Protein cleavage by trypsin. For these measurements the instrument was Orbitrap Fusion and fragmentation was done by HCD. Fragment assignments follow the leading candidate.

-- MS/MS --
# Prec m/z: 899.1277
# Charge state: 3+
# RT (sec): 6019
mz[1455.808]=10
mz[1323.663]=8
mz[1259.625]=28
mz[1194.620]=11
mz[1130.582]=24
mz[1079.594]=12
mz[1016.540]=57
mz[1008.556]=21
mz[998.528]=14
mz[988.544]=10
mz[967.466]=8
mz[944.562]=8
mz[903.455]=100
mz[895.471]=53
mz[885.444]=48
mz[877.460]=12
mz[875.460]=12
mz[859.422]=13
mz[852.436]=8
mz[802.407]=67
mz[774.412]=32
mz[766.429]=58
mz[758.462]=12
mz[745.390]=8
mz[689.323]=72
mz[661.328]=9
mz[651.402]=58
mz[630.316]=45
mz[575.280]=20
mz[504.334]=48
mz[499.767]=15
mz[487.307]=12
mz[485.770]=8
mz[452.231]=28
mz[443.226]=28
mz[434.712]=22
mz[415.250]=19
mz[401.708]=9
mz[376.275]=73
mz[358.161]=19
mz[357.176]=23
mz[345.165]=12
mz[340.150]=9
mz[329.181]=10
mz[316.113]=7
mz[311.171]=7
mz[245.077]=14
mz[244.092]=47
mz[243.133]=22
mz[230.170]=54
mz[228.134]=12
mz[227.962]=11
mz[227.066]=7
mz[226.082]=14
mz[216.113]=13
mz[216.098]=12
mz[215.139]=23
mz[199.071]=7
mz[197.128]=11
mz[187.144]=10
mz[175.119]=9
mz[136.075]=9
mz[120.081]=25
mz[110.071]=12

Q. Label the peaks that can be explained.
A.
376.275	y1
504.334	y2
651.402	y3
766.429	y4
895.471	y5
1008.556	y6
1079.594	y7
1194.620	y8
1323.663	y9
415.250	b2
575.280	b3
689.323	b4
802.407	b5
903.455	b6
1016.540	b7
1130.582	b8
1259.625	b9
487.307	y2-NH3
877.460	y5-H2O
885.444	b6-H2O
998.528	b7-H2O
661.328	a4
774.412	a5
875.460	a6
988.544	a7
187.144	int LT-CO
197.128	int LT-H2O
215.139	int LT
216.098	int NE-CO
226.082	int NE-H2O
227.066	int ED-H2O
228.134	int NL
243.133	int EL
244.092	int NE
245.077	int ED
311.171	int NLT-H2O
316.113	int EDA
329.181	int NLT
340.150	int LED-H2O
357.176	int INE
358.161	int LED
120.081	F immonium
230.170	whole tag

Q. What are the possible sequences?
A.
1) [+229.1629]-GQC[+57.0215]NLTINELEDALEDFQK[+229.1629] (99%)

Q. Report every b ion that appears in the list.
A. b2, b3, b4, b5, b6, b7, b8 and b9.

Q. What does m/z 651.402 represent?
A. Peak m/z 651.402 -> y3: the last 3 residues (FQK), charge 1+.